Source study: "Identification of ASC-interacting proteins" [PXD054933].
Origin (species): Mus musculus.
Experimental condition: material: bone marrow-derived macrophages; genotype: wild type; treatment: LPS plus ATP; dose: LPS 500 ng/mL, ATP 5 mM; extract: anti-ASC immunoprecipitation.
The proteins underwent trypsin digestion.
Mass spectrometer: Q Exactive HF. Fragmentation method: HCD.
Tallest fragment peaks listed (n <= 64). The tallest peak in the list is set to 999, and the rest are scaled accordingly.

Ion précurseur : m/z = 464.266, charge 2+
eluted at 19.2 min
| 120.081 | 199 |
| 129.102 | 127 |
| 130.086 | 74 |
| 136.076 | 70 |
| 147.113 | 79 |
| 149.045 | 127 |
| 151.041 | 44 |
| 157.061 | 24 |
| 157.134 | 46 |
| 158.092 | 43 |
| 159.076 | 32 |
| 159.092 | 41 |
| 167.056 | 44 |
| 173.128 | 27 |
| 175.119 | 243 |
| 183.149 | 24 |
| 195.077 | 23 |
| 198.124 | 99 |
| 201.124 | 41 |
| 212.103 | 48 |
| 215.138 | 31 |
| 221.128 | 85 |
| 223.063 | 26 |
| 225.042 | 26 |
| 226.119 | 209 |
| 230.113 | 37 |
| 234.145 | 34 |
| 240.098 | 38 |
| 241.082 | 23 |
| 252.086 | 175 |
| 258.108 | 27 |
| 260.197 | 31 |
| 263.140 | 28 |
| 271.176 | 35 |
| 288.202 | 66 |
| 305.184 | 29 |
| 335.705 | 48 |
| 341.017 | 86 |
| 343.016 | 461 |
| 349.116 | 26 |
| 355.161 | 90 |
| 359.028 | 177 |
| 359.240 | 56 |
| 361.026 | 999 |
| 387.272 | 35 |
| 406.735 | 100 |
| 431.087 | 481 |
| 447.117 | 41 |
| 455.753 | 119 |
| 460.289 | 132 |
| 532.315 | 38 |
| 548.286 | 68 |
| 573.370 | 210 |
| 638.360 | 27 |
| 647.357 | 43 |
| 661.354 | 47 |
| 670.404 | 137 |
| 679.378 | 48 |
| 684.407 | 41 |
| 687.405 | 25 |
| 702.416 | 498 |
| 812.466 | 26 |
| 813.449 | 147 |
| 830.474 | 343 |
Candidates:
1. PQELTALR (very high)
Bonds covered: 7 of 7 | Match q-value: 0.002 | Species: Mus musculus | Observed mass: 926.517 Da | Residues the ladder does not order: none
Peak identities: 175.119 y_1 | 288.202 y_2 | 359.240 y_3 | 460.289 y_4 | 573.370 y_5 | 702.416 y_6 | 830.474 y_7 | 226.119 b_2 | 355.161 b_3 | 158.092 y_1-NH3 | 271.176 y_2-NH3 | 684.407 y_6-H2O | 812.466 y_7-H2O | 813.449 y_7-NH3 | 406.735 y_7-H2O^2 | 198.124 a_2 | 455.753 precursor-NH3^2